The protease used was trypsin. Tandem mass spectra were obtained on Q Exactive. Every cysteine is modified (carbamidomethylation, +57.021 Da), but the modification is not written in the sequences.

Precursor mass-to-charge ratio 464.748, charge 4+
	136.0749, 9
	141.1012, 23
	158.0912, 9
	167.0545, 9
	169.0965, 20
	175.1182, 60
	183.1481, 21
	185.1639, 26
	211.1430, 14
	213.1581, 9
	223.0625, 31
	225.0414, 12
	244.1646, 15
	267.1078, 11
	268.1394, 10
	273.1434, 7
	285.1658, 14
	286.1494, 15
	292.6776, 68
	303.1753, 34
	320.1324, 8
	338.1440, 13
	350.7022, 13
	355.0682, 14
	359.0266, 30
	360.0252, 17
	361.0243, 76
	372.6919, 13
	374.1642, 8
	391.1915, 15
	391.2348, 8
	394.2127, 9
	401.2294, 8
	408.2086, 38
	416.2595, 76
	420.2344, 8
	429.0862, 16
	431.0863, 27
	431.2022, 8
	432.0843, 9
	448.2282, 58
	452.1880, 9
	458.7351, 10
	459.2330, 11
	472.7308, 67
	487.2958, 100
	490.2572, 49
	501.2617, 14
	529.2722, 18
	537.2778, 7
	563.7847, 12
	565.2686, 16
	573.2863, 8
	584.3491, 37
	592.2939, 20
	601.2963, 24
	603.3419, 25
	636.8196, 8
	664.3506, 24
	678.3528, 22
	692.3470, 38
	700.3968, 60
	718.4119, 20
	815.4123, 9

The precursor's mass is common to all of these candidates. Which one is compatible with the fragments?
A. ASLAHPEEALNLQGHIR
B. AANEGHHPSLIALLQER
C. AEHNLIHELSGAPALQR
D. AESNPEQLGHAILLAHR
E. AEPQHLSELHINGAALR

It's C: AEHNLIHELSGAPALQR.

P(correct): 0.99
Assignments:
int(AP-CO)	141.1012
y(1)-NH3	158.0912
int(AP)	169.0965
y(1)	175.1182
int(EH)	267.1078
y(2)-NH3	286.1494
y(5)++	292.6776
y(2)	303.1753
b(3)-H2O	320.1324
b(3)	338.1440
b(7)++	408.2086
y(3)	416.2595
b(4)	452.1880
b(8)++	472.7308
y(4)	487.2958
b(9)++	529.2722
a(5)	537.2778
b(10)-H2O++	563.7847
b(5)	565.2686
y(5)	584.3491
b(11)-H2O++	592.2939
b(11)++	601.2963
b(12)++	636.8196
b(6)	678.3528
b(7)	815.4123
Likely interfering peptide: QRYPFPLVSER (3+, m/z 464.58): b(2) 285.1658, y(3) 391.1915, b(3) 448.2282, y(4) 490.2572, y(5) 603.3419, b(5) 692.3470, y(6) 700.3968